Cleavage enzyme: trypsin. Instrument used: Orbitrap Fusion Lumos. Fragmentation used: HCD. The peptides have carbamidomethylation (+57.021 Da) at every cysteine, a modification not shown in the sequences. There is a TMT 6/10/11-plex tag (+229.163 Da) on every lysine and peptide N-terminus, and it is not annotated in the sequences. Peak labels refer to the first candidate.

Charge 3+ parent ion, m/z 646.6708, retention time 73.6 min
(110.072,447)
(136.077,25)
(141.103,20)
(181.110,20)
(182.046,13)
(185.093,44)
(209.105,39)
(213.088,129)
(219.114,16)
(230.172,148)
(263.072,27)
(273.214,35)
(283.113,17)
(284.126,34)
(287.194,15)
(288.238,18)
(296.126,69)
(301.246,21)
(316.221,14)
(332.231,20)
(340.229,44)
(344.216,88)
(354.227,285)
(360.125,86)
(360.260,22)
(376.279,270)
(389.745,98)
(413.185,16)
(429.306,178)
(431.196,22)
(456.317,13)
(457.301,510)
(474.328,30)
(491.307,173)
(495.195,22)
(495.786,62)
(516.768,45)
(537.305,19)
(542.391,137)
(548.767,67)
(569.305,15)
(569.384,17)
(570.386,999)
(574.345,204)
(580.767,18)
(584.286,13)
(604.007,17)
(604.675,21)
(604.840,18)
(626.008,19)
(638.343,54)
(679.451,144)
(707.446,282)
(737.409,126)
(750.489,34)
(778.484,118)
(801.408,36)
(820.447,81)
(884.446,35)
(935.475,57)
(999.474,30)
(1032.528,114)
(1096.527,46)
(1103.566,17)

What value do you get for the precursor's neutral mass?
1936.991 Da, which is the difference m/z − 1.00728 multiplied by 3.

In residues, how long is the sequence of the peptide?
Residues: 13.

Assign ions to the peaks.
376.279 is y(1)+ | 491.307 is y(2)+ | 638.343 is y(3)+ | 801.408 is y(4)+ | 580.767 is y(7)++ | 287.194 is b(1)+ | 344.216 is b(2)+ | 457.301 is b(3)+ | 570.386 is b(4)+ | 707.446 is b(5)+ | 354.227 is b(5)++ | 778.484 is b(6)+ | 389.745 is b(6)++ | 495.786 is b(8)++ | 569.305 is b(9)++ | 574.345 is y(3)-CH4SO+ | 737.409 is y(4)-CH4SO+ | 884.446 is y(5)-CH4SO+ | 999.474 is y(6)-CH4SO+ | 1096.527 is y(7)-CH4SO+ | 548.767 is y(7)-CH4SO++ | 316.221 is a(2)+ | 429.306 is a(3)+ | 542.391 is a(4)+ | 679.451 is a(5)+ | 750.489 is a(6)+ | 181.110 is int HA-CO | 185.093 is int PD-CO | 209.105 is int HA | 213.088 is int PD | 263.072 is int DM(+15.99) | 284.126 is int APD | 360.125 is int PDM(+15.99) | 110.072 is immonium H | 136.077 is immonium Y | 230.172 is intact tag

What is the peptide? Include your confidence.
GGLLHAPDM(+15.99)YM(+15.99)DK
Certainty: 99%
Could also be: none